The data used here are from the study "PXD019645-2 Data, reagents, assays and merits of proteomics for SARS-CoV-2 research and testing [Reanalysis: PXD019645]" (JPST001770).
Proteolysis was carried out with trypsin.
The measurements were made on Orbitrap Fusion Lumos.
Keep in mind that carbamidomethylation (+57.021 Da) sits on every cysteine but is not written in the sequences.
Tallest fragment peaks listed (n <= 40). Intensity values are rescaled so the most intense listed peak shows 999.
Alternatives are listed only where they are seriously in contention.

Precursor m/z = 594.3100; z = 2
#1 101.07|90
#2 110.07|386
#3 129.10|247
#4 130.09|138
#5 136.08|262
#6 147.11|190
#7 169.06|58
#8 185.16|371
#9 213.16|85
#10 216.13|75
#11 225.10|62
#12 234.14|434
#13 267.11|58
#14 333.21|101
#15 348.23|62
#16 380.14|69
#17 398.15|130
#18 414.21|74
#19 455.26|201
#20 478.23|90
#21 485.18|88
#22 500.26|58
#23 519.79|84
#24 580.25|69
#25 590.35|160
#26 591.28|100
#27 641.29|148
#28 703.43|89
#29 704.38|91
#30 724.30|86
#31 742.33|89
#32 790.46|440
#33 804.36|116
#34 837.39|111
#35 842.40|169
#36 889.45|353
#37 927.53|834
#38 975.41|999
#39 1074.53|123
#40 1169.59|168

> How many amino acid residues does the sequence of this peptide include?
The peptide is 11 residues long.

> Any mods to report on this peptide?
No, none.

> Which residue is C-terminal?
K (lysine).

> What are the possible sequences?
MEHSIGSIVSK (almost certain)

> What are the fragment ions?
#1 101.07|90 [none]
#2 110.07|386 [Imm-H]
#3 129.10|247 [y1-H2O]
#4 130.09|138 [y1-NH3]
#5 136.08|262 [none]
#6 147.11|190 [y1]
#7 169.06|58 [none]
#8 185.16|371 [int IV-CO]
#9 213.16|85 [int IV]
#10 216.13|75 [y2-H2O]
#11 225.10|62 [int HS]
#12 234.14|434 [y2]
#13 267.11|58 [int EH]
#14 333.21|101 [y3]
#15 348.23|62 [none]
#16 380.14|69 [b3-H2O]
#17 398.15|130 [b3]
#18 414.21|74 [none]
#19 455.26|201 [y9-H2O 2+]
#20 478.23|90 [none]
#21 485.18|88 [b4]
#22 500.26|58 [none]
#23 519.79|84 [y10-H2O 2+]
#24 580.25|69 [b5-H2O]
#25 590.35|160 [y6]
#26 591.28|100 [none]
#27 641.29|148 [none]
#28 703.43|89 [y7]
#29 704.38|91 [none]
#30 724.30|86 [b7-H2O]
#31 742.33|89 [b7]
#32 790.46|440 [y8]
#33 804.36|116 [none]
#34 837.39|111 [b8-H2O]
#35 842.40|169 [none]
#36 889.45|353 [none]
#37 927.53|834 [y9]
#38 975.41|999 [none]
#39 1074.53|123 [none]
#40 1169.59|168 [none]

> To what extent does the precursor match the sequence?
Taking 594.3081 as the calculated m/z, the error equals +3.2 ppm.

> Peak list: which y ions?
y1, y2, y3, y6, y7, y8 and y9.

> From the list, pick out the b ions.
b3, b4 and b7.

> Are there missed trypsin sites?
None were missed.